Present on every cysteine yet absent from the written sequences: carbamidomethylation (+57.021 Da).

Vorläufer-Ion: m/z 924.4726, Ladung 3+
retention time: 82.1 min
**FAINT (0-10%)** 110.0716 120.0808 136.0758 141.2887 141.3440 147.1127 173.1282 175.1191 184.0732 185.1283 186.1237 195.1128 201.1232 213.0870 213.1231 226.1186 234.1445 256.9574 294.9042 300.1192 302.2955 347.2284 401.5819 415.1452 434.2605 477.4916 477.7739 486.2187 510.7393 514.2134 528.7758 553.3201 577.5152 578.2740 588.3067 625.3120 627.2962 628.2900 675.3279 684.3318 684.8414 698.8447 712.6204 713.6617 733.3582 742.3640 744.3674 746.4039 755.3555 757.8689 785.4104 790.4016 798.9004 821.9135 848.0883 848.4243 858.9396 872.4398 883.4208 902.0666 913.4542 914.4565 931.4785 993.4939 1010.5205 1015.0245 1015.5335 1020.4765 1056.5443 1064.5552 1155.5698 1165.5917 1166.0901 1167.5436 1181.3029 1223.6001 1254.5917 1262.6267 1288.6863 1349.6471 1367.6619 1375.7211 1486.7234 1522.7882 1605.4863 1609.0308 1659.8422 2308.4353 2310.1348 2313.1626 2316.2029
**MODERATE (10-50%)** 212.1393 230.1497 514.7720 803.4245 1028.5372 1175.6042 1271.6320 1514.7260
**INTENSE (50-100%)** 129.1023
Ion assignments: 129.1023 (y1-H2O), 1028.5372 (y10), 1271.6320 (y23++), 230.1497 (b2), 803.4245 (y8), 1175.6042 (y11), 212.1393 (b2-H2O), 514.7720 (y10++), 1375.7211 (y13), 514.2134 (internal PDSDV), 415.1452 (internal PDSD), 201.1232 (internal SL), 746.4039 (y7), 234.1445 (y2), 872.4398 (b15++), 1522.7882 (y14), 848.4243 (y23+++ isotope), 627.2962 (internal PDSDVI), 1288.6863 (y12), 1262.6267 (y23-H2O++), 110.0716 (Imm-H), 434.2605 (y4), 1659.8422 (y15), 742.3640 (b13++), 798.9004 (b14++), 173.1282 (internal SL-CO), 226.1186 (internal PQ), 213.0870 (internal PD), 120.0808 (Imm-F), 147.1127 (y1), 1064.5552 (y19++), 213.1231 (b2-NH3), 698.8447 (b12++), 1165.5917 (y21++), 848.0883 (y23+++), 914.4565 (y9-NH3), 625.3120 (b11++), 300.1192 (internal PDS), 1010.5205 (y10-H2O), 733.3582 (b13-H2O++), 931.4785 (y9), 2313.1626 (y21-NH3), 785.4104 (y8-H2O), 347.2284 (y3), 1015.0245 (y18++), 588.3067 (y11++), 821.9135 (y15-NH3++)
Candidates:
- TKPDSDVIQQHFSLFPQGPSQSLSK - very high
Mods: none
Monoisotopic mass: 2770.3926 Da
Mass error: +1.2 ppm
Bond coverage: 17 of 24
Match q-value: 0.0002
Observed mass: 2770.396 Da

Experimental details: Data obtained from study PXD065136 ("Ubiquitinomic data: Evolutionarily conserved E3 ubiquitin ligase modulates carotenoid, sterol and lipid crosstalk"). The sample comes from Phaffia rhodozyma. The sample: strain: CBS 6938; material: cells; time: 12 h culture; extract: K-ε-GG ubiquitin remnant peptide enrichment. Digest: trypsin. Run on Q Exactive HF-X, fragmented with HCD.